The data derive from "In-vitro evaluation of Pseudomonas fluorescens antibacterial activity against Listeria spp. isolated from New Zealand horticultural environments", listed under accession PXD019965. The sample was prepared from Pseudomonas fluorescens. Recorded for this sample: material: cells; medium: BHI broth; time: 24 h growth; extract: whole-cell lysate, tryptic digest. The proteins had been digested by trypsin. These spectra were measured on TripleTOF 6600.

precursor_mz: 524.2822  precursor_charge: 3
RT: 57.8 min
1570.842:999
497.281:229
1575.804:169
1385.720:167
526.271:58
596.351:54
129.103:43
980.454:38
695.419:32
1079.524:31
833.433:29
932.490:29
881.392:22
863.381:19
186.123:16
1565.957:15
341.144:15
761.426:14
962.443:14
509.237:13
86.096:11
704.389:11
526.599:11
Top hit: GKPENIVENMVKGR 90%
Elemental formula: C66H115N21O21S; Theoretical neutral mass: 1569.8297 Da; From protein: Elongation factor Ts (tsf, Q3KHB1); Residues whose order the peaks leave open: G1-K2, P3-N5, N9-R14
Marked peaks: 704.389 y(6), 833.433 y(7), 932.490 y(8), 1385.720 y(12), 186.123 b(2), 526.271 b(5), 509.237 b(5)-NH3, 1570.842 parent, 86.096 imm L/I